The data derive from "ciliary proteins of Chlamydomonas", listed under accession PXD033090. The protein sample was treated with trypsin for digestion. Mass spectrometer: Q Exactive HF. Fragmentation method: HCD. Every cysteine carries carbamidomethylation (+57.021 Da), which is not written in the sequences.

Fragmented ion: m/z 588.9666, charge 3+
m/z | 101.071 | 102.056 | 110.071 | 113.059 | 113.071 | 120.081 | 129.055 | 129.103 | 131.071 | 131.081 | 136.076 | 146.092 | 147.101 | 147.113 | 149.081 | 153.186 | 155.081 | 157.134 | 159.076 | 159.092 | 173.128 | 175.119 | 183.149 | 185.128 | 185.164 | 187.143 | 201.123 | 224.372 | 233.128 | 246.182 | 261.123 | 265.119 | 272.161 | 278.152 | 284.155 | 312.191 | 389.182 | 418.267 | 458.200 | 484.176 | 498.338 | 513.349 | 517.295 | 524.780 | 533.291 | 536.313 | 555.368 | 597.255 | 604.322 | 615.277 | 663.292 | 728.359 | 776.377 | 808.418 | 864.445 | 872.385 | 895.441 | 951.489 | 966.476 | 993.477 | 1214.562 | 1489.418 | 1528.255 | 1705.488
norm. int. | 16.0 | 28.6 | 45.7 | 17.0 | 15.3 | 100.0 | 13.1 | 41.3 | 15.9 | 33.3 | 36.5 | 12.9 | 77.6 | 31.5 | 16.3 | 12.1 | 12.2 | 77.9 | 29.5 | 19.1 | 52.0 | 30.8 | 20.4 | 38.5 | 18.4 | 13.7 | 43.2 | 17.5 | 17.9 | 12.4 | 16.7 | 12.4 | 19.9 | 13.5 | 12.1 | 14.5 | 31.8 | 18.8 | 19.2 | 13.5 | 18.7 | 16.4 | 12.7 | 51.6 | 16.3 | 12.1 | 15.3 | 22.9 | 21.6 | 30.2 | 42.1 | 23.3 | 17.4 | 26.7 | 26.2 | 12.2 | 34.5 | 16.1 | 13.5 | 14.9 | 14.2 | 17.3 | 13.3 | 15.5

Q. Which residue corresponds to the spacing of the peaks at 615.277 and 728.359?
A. Subtraction gives 113.082, which matches the residue mass of leucine or isoleucine (L/I) (113.084).

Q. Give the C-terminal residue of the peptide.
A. Lysine, i.e. K.

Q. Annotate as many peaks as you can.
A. y1 +K (147.113), y2 +V (246.182), y4 +AT (418.267), y5 +D (533.291), y6 +A (604.322), y8 +GF (808.418), y9 +S (895.441), y10 +A (966.476), b2 +IS (201.123), b8 (615.277), b9 +L (728.359), y1-H2O (129.103), b8-H2O (597.255), b15-H2O (1214.562), a2 (173.128), int. ATV (272.161), imm(F) (120.081)

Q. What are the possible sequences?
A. ISGGGDGALAASGFADATVK (prob. 0.99)

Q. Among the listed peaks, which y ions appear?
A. y1, y2, y4, y5, y6, y8, y9 and y10.

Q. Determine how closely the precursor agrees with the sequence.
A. m/z calculated: 588.9636. Resulting error: +5.1 ppm.